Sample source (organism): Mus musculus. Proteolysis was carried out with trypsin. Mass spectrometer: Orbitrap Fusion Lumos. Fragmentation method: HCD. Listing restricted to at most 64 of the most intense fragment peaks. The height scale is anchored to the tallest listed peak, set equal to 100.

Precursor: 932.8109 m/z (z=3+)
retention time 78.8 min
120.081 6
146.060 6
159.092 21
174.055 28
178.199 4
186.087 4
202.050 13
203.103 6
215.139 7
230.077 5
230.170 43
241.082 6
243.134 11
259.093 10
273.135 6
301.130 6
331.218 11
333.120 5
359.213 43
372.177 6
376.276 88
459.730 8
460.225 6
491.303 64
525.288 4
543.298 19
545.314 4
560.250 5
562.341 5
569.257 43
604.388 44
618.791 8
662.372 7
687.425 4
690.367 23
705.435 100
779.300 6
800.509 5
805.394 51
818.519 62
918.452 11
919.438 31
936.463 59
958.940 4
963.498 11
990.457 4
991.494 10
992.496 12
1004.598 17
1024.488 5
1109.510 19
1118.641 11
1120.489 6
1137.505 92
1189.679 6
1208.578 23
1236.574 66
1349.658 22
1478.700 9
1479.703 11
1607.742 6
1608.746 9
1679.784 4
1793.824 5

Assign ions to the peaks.
705.435	y4
1137.505	b7
376.276	y1
1236.574	b8
491.303	y2
818.519	y5
805.394	b5
604.388	y3
359.213	b1
230.170	tag ion
919.438	b6
690.367	b4
1208.578	a8
1349.658	b9
159.092	W immonium
543.298	b3
1109.510	a7
1004.598	y6
1118.641	y7
243.134	internal IE
1479.703	b10 isotope
331.218	a1
259.093	internal EE
1478.700	b10
1608.746	b11 isotope
215.139	internal LT
662.372	a4
1120.489	b7-NH3
1189.679	y8
1607.742	b11
273.135	internal NW-CO
779.300	internal PSFDNW[Dioxidation]
120.081	F immonium
241.082	internal EE-H2O
301.130	internal NW
372.177	internal IEE
800.509	y5-H2O
333.120	internal NW[Dioxidation]
230.077	internal DN
687.425	y4-H2O
525.288	b3-H2O
186.087	internal AN

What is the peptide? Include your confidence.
{"[TMT6plex]-EPSFDNW[Dioxidation]VIEEANWLTLDK[TMT6plex]": "fairly confident"}

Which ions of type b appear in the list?
b1, b3, b4, b5, b6, b7, b8, b9, b10 and b11.

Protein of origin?
Glycine N-methyltransferase (Gnmt, Q9QXF8), residues 105 to 123.